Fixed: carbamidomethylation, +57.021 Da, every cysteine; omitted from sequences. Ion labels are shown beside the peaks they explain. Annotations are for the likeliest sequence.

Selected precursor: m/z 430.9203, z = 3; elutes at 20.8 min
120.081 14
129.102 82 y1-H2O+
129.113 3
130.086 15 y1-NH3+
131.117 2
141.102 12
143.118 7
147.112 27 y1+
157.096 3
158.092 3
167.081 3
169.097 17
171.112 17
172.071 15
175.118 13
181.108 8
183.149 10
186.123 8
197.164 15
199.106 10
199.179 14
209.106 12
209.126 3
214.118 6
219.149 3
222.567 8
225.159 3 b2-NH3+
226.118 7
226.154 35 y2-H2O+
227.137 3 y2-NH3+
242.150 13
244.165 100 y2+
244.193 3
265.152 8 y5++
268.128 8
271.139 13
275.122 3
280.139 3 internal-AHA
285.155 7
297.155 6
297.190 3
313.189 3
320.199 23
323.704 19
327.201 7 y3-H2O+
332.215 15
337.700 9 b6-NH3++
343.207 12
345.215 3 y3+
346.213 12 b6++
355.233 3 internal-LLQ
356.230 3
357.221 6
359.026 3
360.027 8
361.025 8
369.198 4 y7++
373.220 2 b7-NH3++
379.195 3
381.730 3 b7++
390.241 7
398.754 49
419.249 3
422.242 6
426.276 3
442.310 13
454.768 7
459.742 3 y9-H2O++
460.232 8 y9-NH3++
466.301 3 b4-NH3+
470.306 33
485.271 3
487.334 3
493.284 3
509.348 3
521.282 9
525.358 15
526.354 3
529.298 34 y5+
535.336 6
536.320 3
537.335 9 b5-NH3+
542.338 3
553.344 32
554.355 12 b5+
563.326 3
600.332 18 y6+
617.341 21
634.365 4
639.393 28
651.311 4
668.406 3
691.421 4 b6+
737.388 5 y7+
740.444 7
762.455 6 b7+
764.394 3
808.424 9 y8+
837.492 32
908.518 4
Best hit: KLLQAHAPSTPK (secure, 99%)
Modifications: none
Mass error: -5.0 ppm
Taxon: Mus musculus
Observed mass: 1289.739 Da
Order not fixed by the main ion series: K1-Q4, P8-S9

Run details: The sample originates from Mus musculus. Experimental condition: material: male germ cells; fraction: fraction 5. Digested with trypsin. Fragmentation was carried out by HCD, with Q Exactive HF as the instrument.